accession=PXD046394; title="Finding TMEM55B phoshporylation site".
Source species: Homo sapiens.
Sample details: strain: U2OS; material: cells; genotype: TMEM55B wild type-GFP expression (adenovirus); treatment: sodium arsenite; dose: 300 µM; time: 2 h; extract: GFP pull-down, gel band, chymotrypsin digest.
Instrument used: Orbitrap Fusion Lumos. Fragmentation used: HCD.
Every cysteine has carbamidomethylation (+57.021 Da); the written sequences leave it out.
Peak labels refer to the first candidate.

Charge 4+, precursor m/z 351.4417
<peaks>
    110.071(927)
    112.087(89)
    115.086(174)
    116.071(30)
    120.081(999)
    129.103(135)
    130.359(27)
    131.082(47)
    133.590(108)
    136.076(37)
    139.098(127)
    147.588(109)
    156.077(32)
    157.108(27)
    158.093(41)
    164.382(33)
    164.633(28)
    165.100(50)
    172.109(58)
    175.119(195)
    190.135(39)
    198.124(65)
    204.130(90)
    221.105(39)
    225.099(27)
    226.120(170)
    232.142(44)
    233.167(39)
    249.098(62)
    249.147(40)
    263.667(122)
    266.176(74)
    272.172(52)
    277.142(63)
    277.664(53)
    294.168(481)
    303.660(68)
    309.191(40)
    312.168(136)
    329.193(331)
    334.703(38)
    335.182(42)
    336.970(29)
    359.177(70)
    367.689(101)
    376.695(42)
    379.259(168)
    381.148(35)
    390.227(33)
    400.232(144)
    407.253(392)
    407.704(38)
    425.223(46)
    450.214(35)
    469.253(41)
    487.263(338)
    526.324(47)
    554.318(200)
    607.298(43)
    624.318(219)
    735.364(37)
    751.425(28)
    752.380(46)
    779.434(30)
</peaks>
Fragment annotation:
y1: 175.119
y2: 232.142
y3: 329.193
y3++: 165.100
y4: 400.232
y5: 487.263
y6: 624.318
y7: 752.380
y7++: 376.695
y8++: 425.223
b2: 294.168
b2++: 147.588
b3: 407.253
b3++: 204.130
b4: 554.318
b4++: 277.664
b6: 779.434
b8+++: 335.182
y1-H2O: 157.108
y1-NH3: 158.093
y3-NH3: 312.168
y5-H2O: 469.253
y6-NH3: 607.298
y6-H2O++: 303.660
y7-NH3: 735.364
y7-H2O++: 367.689
b2-NH3: 277.142
b3-NH3: 390.227
a2: 266.176
a3: 379.259
a4: 526.324
PQ-CO internal: 198.124
HS internal: 225.099
PQ internal: 226.120
PQHS internal: 450.214
immonium H: 110.071
immonium R-NH3: 112.087
immonium F: 120.081
ID: RHLFPQHSAPGR
Match confidence: 99%
Calculated mass: 1401.7378 Da
Matched intensity: 80%
Bonds covered: 10 of 11
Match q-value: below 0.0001
From protein: Probable E3 ubiquitin-protein ligase DTX2 (DTX2, Q86UW9)
Location: 97-108
Organism: Homo sapiens